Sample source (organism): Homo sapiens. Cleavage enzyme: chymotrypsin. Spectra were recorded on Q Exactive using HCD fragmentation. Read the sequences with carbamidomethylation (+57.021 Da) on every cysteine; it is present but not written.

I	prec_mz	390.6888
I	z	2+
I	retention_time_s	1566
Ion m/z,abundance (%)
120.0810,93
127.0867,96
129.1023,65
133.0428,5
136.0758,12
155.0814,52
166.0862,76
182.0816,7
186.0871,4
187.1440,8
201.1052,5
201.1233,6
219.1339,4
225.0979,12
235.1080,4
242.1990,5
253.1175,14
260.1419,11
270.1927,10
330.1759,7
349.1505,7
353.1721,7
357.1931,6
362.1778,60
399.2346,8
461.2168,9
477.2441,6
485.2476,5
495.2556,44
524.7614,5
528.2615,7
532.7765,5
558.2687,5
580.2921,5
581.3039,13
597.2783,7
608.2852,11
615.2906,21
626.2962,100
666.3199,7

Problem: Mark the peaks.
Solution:
120.0810 imm F
127.0867 a(2)
155.0814 b(2)
166.0862 y(1)
235.1080 y(2)-H2O
253.1175 y(2)
260.1419 int MK
330.1759 int KGGS
349.1505 y(4)-H2O
353.1721 y(7)-H2O^2+
357.1931 int PMK
362.1778 y(7)^2+
477.2441 y(5)-H2O
495.2556 y(5)
528.2615 b(6)
558.2687 int PMKGGS
597.2783 b(7)-H2O
608.2852 y(6)-H2O
615.2906 b(7)
626.2962 y(6)

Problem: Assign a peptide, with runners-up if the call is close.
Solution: GPMKGGSF (0.99)

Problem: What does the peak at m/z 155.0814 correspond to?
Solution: The ion b(2) gives the peak at m/z 155.0814; it corresponds to the first 2 residues (GP), charge 1+.